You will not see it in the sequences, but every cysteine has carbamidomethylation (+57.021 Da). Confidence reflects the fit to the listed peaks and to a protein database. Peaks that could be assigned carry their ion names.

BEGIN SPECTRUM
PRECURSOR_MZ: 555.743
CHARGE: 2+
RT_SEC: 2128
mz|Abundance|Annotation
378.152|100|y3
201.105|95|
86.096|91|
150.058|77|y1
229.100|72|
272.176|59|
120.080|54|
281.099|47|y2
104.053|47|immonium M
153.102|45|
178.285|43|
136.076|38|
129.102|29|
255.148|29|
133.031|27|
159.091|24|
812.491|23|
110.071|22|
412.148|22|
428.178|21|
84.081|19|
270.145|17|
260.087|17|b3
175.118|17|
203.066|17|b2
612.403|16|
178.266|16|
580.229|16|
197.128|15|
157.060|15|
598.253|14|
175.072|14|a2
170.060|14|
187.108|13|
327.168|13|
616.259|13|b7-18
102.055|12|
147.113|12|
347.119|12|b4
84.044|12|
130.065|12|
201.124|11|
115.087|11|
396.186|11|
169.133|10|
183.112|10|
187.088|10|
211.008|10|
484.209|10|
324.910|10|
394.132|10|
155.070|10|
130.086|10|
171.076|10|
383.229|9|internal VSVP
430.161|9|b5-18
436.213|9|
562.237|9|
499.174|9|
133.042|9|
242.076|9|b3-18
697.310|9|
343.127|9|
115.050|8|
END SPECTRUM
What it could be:
#1 SDGSTVSVPMM 99%
Modified residues: none
Share of listed intensity explained: 25%
Bonds covered: 6 of 10
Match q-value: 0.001
Protein: Plasminogen activator inhibitor 1 (SERPINE1, P05121)
Position in protein: 215-225
Species: Homo sapiens
Measured neutral mass: 1109.471 Da
Peptide ends: one end was not made by the enzyme

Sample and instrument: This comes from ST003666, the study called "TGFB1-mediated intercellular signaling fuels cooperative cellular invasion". Source species: Homo sapiens. Experimental condition: material: conditioned medium; strain: follower subpopulation. Proteolysis: trypsin. Instrument and fragmentation method: Thermo Orbitrap Fusion Lumos Tribrid, HCD.